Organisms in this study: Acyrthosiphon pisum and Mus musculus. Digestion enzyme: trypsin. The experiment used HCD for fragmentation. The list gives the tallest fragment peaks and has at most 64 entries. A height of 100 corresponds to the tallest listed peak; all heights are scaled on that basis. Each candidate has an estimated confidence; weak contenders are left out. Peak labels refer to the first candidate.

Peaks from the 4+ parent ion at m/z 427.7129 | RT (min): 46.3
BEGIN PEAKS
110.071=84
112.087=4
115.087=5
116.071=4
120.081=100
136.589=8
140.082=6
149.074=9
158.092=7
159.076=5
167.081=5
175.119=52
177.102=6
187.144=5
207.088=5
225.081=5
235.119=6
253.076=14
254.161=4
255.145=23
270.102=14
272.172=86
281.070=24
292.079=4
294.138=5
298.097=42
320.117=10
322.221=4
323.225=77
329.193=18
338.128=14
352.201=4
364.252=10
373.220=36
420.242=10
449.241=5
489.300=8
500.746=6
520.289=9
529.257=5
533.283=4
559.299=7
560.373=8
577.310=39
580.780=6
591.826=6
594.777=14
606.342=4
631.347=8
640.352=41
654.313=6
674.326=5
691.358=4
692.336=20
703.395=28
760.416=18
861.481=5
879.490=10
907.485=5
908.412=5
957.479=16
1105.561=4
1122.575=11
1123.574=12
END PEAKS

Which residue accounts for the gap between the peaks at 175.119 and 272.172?
Subtraction gives 97.053, which matches the residue mass of proline (P) (97.053).

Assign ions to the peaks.
m/z 175.12: y1+ +R
m/z 272.17: y2+ +P
m/z 136.59: y2++
m/z 373.22: y3+ +T
m/z 520.29: y4+ +F
m/z 577.31: y5+ +G
m/z 692.34: y6+ +D
m/z 594.78: b8++
m/z 158.09: y1-NH3+
m/z 254.16: y2-H2O+
m/z 255.15: y2-NH3+
m/z 559.30: y5-H2O+
m/z 674.33: y6-H2O+
m/z 957.48: y9-H2O+
m/z 235.12: int HP
m/z 270.10: int C[Carbamidomethyl]H-CO
m/z 298.10: int C[Carbamidomethyl]H
m/z 110.07: imm H
m/z 112.09: imm R-NH3
m/z 120.08: imm F

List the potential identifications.
[TMTpro]-MC[Carbamidomethyl]HPSVDGFTPR
Probability correct: 99%

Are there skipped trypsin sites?
Missed cleavages: none.

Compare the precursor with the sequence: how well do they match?
The calculated m/z equals 427.7121; accordingly, the error equals +1.8 ppm.